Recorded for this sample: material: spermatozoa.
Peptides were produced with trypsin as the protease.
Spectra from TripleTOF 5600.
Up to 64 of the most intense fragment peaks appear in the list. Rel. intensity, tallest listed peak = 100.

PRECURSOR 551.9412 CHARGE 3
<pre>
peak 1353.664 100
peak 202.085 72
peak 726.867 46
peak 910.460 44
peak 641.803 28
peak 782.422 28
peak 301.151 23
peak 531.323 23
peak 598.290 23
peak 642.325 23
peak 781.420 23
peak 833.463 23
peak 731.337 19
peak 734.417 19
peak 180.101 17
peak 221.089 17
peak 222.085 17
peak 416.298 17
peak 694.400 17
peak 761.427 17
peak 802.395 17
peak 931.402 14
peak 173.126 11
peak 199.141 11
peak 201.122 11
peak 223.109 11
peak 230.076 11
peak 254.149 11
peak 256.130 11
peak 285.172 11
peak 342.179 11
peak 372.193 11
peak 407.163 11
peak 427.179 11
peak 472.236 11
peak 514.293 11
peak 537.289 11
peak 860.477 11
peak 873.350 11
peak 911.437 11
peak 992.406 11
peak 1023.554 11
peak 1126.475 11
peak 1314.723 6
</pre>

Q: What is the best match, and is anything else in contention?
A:
  SNVASGDIESYDKIR: near certain

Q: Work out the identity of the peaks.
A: 1353.664 [y12], 202.085 [b2], 726.867 [y13++], 910.460 [y7], 301.151 [b3], 531.323 [y4], 598.290 [y10++], 781.420 [y6], 731.337 [b14-H2O++], 416.298 [y3], 694.400 [y5], 372.193 [b4], 514.293 [y4-NH3], 1023.554 [y8]

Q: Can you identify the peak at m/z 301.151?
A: The ion b3 gives the peak at m/z 301.151; it corresponds to the first 3 residues (SNV), charge 1+.

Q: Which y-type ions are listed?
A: y3, y4, y5, y6, y7, y8, y10, y12 and y13.